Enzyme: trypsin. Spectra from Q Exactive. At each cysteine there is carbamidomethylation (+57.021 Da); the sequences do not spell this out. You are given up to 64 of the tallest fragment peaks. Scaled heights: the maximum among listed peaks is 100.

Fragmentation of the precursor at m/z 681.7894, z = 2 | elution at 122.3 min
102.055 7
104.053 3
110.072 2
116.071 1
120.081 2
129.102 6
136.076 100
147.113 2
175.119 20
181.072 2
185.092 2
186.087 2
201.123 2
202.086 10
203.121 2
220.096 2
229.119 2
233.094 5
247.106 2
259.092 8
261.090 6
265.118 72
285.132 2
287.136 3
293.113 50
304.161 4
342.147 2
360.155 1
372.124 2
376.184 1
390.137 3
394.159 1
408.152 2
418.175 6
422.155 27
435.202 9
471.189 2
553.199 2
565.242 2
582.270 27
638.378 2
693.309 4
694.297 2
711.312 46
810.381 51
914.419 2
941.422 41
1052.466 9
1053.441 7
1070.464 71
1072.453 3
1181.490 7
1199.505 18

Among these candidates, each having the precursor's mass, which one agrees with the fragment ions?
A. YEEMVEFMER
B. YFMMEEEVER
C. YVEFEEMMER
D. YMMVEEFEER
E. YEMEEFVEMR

YEEMVEFMER, labeled A.

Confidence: near certain, 99%
Fragment assignments: 175.119: y1, 304.161: y2, 435.202: y3, 582.270: y4, 711.312: y5, 810.381: y6, 941.422: y7, 1070.464: y8, 1199.505: y9, 293.113: b2, 422.155: b3, 553.199: b4, 287.136: y2-NH3, 418.175: y3-NH3, 565.242: y4-NH3, 693.309: y5-H2O, 1053.441: y8-NH3, 1181.490: y9-H2O, 265.118: a2, 394.159: a3, 201.123: internal-VE-CO, 229.119: internal-VE, 233.094: internal-EM-CO, 259.092: internal-EE, 261.090: internal-EM, 376.184: internal-VEF, 102.055: E immonium, 104.053: M immonium, 120.081: F immonium, 136.076: Y immonium